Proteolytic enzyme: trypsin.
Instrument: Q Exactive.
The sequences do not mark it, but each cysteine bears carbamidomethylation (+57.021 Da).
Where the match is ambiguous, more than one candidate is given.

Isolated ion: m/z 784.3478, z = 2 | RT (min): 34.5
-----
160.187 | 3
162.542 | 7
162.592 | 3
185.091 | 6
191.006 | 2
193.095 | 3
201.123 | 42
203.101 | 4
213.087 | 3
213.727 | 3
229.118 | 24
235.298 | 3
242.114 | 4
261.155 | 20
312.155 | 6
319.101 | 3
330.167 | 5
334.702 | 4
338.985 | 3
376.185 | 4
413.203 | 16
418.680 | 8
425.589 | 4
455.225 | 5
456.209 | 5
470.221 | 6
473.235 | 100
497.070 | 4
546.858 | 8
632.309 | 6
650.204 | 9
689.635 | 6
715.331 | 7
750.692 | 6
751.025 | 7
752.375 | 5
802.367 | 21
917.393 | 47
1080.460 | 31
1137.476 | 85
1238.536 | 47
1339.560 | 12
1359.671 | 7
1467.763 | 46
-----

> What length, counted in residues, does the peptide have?
14 residues long.

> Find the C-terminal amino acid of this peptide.
Lysine, written K.

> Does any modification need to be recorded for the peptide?
No, there is none to report.

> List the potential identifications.
DLTTGYDSNQPDNK (confidence 99%)

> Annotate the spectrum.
{"PD-CO internal": 185.091, "a2": 201.123, "TT internal": 203.101, "PD internal": 213.087, "b2": 229.118, "y2": 261.155, "b3-H2O": 312.155, "b3": 330.167, "y3": 376.185, "b4-H2O": 413.203, "y4-H2O": 455.225, "y4-NH3": 456.209, "b5-H2O": 470.221, "y4": 473.235, "y6": 715.331, "y7": 802.367, "y8": 917.393, "y9": 1080.460, "y10": 1137.476, "y11": 1238.536, "y12": 1339.560}

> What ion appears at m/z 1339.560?
The annotation at m/z 1339.560 is y12, which stands for the last 12 residues (TTGYDSNQPDNK), charge 1+.